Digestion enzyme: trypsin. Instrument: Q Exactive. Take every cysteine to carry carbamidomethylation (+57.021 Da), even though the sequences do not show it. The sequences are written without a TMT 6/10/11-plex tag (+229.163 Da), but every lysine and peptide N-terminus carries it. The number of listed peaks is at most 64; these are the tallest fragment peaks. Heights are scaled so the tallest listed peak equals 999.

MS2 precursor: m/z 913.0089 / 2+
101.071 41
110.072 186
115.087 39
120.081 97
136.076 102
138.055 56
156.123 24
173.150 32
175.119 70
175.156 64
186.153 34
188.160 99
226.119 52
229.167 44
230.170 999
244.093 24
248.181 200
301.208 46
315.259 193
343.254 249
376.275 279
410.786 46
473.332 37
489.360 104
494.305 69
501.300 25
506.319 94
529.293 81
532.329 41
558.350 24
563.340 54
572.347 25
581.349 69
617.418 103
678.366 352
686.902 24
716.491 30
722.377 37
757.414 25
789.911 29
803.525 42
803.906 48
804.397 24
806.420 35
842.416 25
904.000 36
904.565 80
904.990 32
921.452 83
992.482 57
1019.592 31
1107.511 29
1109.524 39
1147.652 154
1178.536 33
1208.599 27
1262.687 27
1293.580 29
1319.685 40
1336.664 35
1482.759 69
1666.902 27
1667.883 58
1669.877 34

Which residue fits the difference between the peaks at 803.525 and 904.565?
The distance between the peaks is 101.040, which fits the residue mass of threonine (T), 101.048.

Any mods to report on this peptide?
Yes, list deamidation on N4.

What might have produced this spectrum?
* IYGN[Deamidated]QDTSVQLK (0.99)

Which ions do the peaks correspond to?
101.07 imm. Q; 136.08 imm. Y; 230.17 intact tag; 244.09 N[Deamidated]Q internal; 315.26 a1; 343.25 b1; 376.28 y1; 489.36 y2; 501.30 y7-H2O^2; 506.32 b2; 563.34 b3; 617.42 y3; 678.37 b4; 716.49 y4; 803.53 y5; 806.42 b5; 904.00 p-H2O^2; 904.57 y6; 921.45 b6; 1019.59 y7; 1109.52 b8; 1147.65 y8; 1208.60 b9; 1262.69 y9; 1336.66 b10; 1482.76 y11

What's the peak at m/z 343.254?
The ion b1 gives the peak at m/z 343.254; it corresponds to the first residue (I), charge 1+.

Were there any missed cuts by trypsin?
No.

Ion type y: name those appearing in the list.
y1, y2, y3, y4, y5, y6, y7, y8, y9 and y11.